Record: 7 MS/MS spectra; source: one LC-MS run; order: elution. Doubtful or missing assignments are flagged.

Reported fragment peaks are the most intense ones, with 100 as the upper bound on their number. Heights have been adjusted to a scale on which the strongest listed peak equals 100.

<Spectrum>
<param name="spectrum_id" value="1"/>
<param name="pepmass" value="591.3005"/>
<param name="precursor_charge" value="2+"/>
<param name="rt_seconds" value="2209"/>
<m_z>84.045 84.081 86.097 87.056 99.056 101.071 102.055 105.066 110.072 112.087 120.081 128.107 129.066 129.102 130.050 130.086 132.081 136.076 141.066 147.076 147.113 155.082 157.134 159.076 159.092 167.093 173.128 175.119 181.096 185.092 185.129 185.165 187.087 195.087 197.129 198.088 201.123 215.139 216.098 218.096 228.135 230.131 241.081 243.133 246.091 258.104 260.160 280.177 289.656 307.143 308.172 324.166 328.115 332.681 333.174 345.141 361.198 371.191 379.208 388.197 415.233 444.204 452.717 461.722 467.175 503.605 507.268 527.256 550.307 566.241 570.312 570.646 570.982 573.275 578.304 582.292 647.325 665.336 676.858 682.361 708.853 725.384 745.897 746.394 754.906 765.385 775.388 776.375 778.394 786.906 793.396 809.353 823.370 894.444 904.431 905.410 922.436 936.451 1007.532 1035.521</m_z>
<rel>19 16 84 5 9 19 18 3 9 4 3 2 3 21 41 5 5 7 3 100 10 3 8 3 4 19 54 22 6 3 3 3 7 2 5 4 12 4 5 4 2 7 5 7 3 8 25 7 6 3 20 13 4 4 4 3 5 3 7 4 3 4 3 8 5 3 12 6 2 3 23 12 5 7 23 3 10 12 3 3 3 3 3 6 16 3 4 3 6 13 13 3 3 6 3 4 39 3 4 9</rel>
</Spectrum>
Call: H(+57.02)LAQASQELQ
Match confidence: 80%
Competing matches: (+57.02)-HLAQASQELQ (prob. 10%)
Positional isomers that this scan does not fully resolve.
Annotated peaks, assuming the first:
- y1, 147.076
- y2, 260.160
- b2, 308.172
- b3, 379.208
- b4, 507.268
- b5, 578.304
- b5 2+, 289.656
- b6, 665.336
- b6 2+, 333.174
- b7, 793.396
- b8, 922.436
- b8 2+, 461.722
- b9, 1035.521
- y1-H2O, 129.066
- y1-NH3, 130.050
- y2-NH3, 243.133
- y3-H2O, 371.191
- b3-H2O, 361.198
- b6-H2O, 647.325
- b6-H2O 2+, 324.166
- b7-H2O, 775.388
- b7-NH3, 776.375
- b7-H2O 2+, 388.197
- b8-H2O, 904.431
- b8-NH3, 905.410
- b8-H2O 2+, 452.717
- a1, 167.093
- a2, 280.177
- a5, 550.307
- a8, 894.444
- a9, 1007.532
- precursor-H2O 2+, 582.292
- int. AS-H2O, 141.066
- int. LA-CO, 157.134
- int. AS, 159.076
- int. LA, 185.129
- int. SQ-H2O, 198.088
- int. SQ, 216.098
- int. SQE, 345.141
- immonium E-H2O, 84.045
- immonium L/I, 86.097
- immonium Q, 101.071
- immonium E, 102.055
- immonium H, 110.072

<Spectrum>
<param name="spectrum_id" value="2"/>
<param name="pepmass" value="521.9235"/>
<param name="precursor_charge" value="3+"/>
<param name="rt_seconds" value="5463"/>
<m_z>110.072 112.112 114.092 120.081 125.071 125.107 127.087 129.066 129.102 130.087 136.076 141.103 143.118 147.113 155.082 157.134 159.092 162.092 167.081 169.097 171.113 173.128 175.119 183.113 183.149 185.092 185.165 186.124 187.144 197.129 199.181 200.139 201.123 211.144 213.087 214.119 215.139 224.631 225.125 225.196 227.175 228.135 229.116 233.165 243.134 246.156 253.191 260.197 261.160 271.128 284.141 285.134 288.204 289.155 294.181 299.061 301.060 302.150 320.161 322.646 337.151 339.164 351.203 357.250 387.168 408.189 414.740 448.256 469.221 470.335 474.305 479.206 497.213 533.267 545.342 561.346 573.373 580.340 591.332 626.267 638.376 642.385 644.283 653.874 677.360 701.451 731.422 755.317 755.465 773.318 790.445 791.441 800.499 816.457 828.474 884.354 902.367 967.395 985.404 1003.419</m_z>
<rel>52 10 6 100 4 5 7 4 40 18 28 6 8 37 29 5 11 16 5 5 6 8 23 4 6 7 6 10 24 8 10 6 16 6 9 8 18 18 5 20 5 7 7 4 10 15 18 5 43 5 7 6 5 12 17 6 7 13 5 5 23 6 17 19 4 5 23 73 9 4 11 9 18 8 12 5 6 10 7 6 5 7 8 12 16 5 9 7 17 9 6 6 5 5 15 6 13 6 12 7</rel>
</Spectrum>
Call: (+26.02)-EGFHFEETLPGFK
Match confidence: 80%
Competing matches: nothing close
Annotated peaks:
- y1, 147.113
- y2, 294.181
- y3, 351.203
- y4, 448.256
- y4 2+, 224.631
- y5, 561.346
- b2, 213.087
- b4, 497.213
- b5, 644.283
- b5 2+, 322.646
- b6 2+, 387.168
- b7, 902.367
- b8, 1003.419
- y1-H2O, 129.102
- y1-NH3, 130.087
- b4-H2O, 479.206
- b5-H2O, 626.267
- b6-H2O, 755.317
- b7-H2O, 884.354
- b8-H2O, 985.404
- a2, 185.092
- a4, 469.221
- int. PGF, 302.150
- immonium H, 110.072
- immonium F, 120.081

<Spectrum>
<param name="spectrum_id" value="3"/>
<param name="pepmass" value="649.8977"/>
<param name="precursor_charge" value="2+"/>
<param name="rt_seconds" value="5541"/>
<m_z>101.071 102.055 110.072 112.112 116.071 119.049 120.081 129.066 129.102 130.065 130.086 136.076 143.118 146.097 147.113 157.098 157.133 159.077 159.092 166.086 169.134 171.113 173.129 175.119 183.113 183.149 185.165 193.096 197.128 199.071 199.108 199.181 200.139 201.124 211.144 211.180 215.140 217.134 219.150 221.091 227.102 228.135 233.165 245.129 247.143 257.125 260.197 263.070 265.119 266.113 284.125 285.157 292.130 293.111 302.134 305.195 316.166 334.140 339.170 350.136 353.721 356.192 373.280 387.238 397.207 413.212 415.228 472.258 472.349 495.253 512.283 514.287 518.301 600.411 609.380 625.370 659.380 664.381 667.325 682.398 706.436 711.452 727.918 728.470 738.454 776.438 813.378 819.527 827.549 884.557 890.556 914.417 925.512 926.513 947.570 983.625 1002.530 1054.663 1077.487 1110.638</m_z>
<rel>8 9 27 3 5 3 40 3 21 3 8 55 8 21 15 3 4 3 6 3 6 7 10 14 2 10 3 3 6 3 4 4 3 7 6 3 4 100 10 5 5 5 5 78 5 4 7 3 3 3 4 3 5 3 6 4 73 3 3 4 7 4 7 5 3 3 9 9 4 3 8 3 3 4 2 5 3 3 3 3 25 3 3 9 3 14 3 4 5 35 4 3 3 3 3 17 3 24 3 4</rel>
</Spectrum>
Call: (+26.02)-AFAVGVQQVLLK
Match confidence: 85%
Competing matches: nothing close
Calculated monoisotopic mass: 1297.7758 Da
Stretches of unproven order: A1-F2
Annotated peaks:
- y1, 147.113
- y2, 260.197
- y3, 373.280
- y4, 472.349
- y5, 600.411
- y6, 728.470
- y7, 827.549
- y8, 884.557
- y9, 983.625
- y10, 1054.663
- b2, 245.129
- b3, 316.166
- b4, 415.228
- b5, 472.258
- b9, 926.513
- y1-H2O, 129.102
- y1-NH3, 130.086
- y6-NH3, 711.452
- a2, 217.134
- a4, 387.238
- int. AV-CO, 143.118
- int. VG, 157.098
- int. AV, 171.113
- int. VQ-CO, 200.139
- int. VQ, 228.135
- int. QQ, 257.125
- int. GVQ, 285.157
- int. VQQ, 356.192
- int. GVQQ, 413.212
- immonium Q, 101.071
- immonium F, 120.081

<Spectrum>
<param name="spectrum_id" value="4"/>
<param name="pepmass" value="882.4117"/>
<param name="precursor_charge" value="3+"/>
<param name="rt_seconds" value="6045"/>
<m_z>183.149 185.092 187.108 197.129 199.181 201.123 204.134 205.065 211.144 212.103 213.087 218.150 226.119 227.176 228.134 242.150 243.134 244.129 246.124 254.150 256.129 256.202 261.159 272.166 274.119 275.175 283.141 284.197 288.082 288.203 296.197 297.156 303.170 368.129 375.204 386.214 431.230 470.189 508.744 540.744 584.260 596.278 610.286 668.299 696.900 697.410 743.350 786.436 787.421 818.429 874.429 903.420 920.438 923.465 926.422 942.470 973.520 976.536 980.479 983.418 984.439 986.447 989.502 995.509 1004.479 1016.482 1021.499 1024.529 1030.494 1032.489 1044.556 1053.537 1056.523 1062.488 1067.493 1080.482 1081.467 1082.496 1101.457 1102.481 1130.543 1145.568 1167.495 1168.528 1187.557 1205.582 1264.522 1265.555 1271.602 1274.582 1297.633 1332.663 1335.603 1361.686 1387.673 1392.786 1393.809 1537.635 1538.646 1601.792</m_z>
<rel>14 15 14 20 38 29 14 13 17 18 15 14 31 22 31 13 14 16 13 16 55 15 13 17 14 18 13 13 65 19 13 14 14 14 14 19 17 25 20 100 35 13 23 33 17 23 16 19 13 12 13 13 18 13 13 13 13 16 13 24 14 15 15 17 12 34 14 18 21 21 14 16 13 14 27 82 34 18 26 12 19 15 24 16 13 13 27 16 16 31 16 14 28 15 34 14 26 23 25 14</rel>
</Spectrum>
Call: AVTFSNWNFLEPASPGGC(+57.02)VAM(+15.99)STGK via the M+1 peak
Match confidence: 85%
Competing matches: nothing close
Molecular formula: C116H174N30O37S2
Calculated monoisotopic mass: 2643.2098 Da
Stretches of unproven order: A1-F9, L10-E11, P12-A13, G16-V19, A20-T23, G24-K25
Annotated peaks:
- y2, 204.134
- y6, 610.286
- y10, 983.418
- y11, 1080.482
- y11 2+, 540.744
- y12 2+, 584.260
- y14, 1335.603
- y14 2+, 668.299
- b9, 1067.493
- y2-NH3, 187.108
- y11-CH4SO, 1016.482
- y11-CH4SO 2+, 508.744
- y14-CH4SO, 1271.602
- b3-H2O, 254.150
- int. PGG, 212.103
- int. PAS, 256.129
- int. NFL, 375.204

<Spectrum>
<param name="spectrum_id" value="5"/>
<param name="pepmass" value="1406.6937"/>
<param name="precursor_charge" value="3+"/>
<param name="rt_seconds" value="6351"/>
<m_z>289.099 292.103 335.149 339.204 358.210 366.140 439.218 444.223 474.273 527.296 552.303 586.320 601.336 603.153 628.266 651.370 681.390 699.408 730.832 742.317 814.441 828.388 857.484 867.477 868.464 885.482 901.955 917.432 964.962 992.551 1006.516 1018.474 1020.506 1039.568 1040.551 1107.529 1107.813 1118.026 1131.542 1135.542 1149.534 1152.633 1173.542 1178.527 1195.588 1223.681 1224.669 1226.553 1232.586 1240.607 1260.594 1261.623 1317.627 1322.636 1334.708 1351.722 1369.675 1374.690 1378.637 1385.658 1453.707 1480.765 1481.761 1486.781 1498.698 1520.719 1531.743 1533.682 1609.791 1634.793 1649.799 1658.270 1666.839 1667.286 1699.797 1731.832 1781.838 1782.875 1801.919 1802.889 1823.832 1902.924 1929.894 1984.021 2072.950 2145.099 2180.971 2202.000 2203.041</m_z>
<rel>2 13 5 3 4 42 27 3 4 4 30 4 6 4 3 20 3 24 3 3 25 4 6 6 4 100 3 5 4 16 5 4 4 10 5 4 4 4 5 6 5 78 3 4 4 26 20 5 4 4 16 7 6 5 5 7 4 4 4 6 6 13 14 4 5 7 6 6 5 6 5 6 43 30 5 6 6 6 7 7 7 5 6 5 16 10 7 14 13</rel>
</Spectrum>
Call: KETVQLWPGPSGYSSLATLEGSM(+15.99)DGEEQAPQLYVLYEK via the M+1 peak
Match confidence: 99%
Competing matches: nothing close
Molecular formula: C188H286N44O64S
Calculated monoisotopic mass: 4216.0198 Da
Stretches of unproven order: K1-T3, V4-Q5, P8-G9, P10-A17, G21-S22, P30-L32, Y36-K38
Annotated peaks:
- y3, 439.218
- y4, 552.303
- y5, 651.370
- y6, 814.441
- y9, 1152.633
- y10, 1223.681
- y11, 1351.722
- y12, 1480.765
- y13, 1609.791
- y14, 1666.839
- y15, 1781.838
- y16 2+, 964.962
- y18, 2072.950
- y19, 2202.000
- y35 2+, 1929.894
- b5, 586.320
- b6, 699.408
- b7, 885.482
- b9, 1039.568
- b17, 1801.919
- b18, 1902.924
- b20, 2145.099
- y11-NH3, 1334.708
- y14-NH3, 1649.799
- y20-NH3 2+, 1149.534
- y25-H2O 2+, 1378.637
- y31-NH3 2+, 1658.270
- b6-H2O, 681.390
- b7-H2O, 867.477
- b7-NH3, 868.464
- a7, 857.484
- int. PQL, 339.204
- int. VQLW, 527.296
- int. PQLYV, 601.336
- y12 isotope, 1481.761

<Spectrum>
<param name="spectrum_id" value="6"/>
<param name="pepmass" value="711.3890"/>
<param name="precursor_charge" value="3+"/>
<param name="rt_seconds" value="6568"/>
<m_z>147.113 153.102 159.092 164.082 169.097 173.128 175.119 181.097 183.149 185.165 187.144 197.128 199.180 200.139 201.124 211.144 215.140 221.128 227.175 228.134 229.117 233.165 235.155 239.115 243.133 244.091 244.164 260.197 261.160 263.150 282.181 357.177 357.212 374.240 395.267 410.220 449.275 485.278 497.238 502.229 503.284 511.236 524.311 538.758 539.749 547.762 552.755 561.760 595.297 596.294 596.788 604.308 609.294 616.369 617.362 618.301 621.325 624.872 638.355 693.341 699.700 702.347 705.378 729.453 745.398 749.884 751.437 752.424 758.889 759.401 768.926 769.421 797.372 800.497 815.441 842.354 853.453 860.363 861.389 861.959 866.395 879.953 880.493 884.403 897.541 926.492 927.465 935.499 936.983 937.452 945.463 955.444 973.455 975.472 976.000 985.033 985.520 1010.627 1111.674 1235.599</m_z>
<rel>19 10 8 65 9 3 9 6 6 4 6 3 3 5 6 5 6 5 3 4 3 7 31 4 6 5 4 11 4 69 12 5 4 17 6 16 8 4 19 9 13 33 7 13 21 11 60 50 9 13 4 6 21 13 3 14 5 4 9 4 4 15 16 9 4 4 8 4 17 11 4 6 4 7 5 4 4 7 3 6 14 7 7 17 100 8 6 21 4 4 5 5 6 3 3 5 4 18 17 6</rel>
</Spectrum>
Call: (+26.02)-HVFWGSGSHTLPALLENLK
Match confidence: 85%
Competing matches: nothing close
Calculated monoisotopic mass: 2131.1215 Da
Stretches of unproven order: G5-G7, P12-A13
Annotated peaks:
- y1, 147.113
- y2, 260.197
- y3, 374.240
- y4, 503.284
- y5, 616.369
- y6, 729.453
- y8, 897.541
- y8 2+, 449.275
- y9, 1010.627
- y10, 1111.674
- y11 2+, 624.872
- y15 2+, 768.926
- y16 2+, 861.959
- y17 2+, 935.499
- y18 2+, 985.033
- b1, 164.082
- b2, 263.150
- b3, 410.220
- b4, 596.294
- b7, 797.372
- b8, 884.403
- b9 2+, 511.236
- b10 2+, 561.760
- b11, 1235.599
- b11 2+, 618.301
- b13 2+, 702.347
- b14 2+, 758.889
- b16 2+, 879.953
- b17 2+, 936.983
- y3-NH3, 357.212
- y4-H2O, 485.278
- y16-NH3 2+, 853.453
- y17-H2O 2+, 926.492
- b8-H2O, 866.395
- b9-H2O 2+, 502.229
- b10-H2O 2+, 552.755
- b11-H2O 2+, 609.294
- b13-H2O 2+, 693.341
- b14-H2O 2+, 749.884
- a2, 235.155
- precursor-H2O 3+, 705.378
- int. PA, 169.097
- int. LP-CO, 183.149
- int. TL-CO, 187.144
- int. TL-H2O, 197.128
- int. LL-CO, 199.180
- int. NL-CO, 200.139
- int. LP, 211.144
- int. TL, 215.140
- int. LL, 227.175
- int. NL, 228.134
- int. HT, 239.115
- int. LE, 243.133
- int. EN, 244.091
- int. LPA, 282.181
- int. LEN, 357.177
- int. LPAL, 395.267
- int. PALLE, 524.311
- int. PALLEN, 638.355
- immonium W, 159.092
- y15 2+ isotope, 769.421

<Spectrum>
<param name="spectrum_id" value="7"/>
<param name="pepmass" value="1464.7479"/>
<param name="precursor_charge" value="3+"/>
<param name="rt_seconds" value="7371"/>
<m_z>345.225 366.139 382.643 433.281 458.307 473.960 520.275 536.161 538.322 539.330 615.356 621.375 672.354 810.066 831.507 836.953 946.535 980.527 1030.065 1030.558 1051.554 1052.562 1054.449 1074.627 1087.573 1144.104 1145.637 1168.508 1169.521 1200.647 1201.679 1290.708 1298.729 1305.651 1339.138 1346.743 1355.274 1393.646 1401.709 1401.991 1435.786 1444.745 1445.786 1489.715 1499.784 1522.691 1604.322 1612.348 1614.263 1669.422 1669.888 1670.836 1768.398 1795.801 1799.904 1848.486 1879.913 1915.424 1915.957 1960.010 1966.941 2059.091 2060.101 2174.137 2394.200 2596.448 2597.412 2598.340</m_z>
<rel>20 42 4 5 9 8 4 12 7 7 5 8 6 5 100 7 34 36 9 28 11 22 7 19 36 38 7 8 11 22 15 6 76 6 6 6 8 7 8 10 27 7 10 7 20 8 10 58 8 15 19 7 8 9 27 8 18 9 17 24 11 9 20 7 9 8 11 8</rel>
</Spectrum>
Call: LALYTAC(+57.02)GGM(+15.99)NPQEC(+57.02)LPVILDVGTENEELLKDPLYIGLR via the M+1 peak
Match confidence: 99%
Competing matches: nothing close
Molecular formula: C193H312N48O62S3
Calculated monoisotopic mass: 4390.1899 Da
Stretches of unproven order: L1-T5, G8-M10, P12-Q13, P17-V18, G23-E25, N26-L30, P33-L34, G37-R39
Annotated peaks:
- y3, 345.225
- y4, 458.307
- y5, 621.375
- y7, 831.507
- y8, 946.535
- y9, 1074.627
- y14 2+, 836.953
- y17, 1960.010
- y17 2+, 980.527
- y18, 2059.091
- y18 2+, 1030.065
- y19, 2174.137
- y19 2+, 1087.573
- y20 2+, 1144.104
- y21 2+, 1200.647
- y23, 2596.448
- y23 2+, 1298.729
- y24 2+, 1355.274
- y26 2+, 1499.784
- y28 2+, 1612.348
- y32 2+, 1799.904
- y33 2+, 1879.913
- y34 2+, 1915.424
- b10, 1054.449
- b11, 1168.508
- b13, 1393.646
- b14, 1522.691
- b16, 1795.801
- y24-NH3 2+, 1346.743
- b6-H2O, 615.356
- int. PVILD, 538.322
- int. PVILD isotope, 539.330
- y18 2+ isotope, 1030.558
- b11 isotope, 1169.521
- y18 isotope, 2060.101

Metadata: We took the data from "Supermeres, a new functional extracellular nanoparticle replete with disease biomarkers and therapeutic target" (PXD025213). The material is from Homo sapiens. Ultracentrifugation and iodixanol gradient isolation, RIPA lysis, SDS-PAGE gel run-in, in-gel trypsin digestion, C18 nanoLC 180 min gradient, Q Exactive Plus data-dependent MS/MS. The protease used was trypsin. Fragmentation: HCD; instrument: Q Exactive Plus.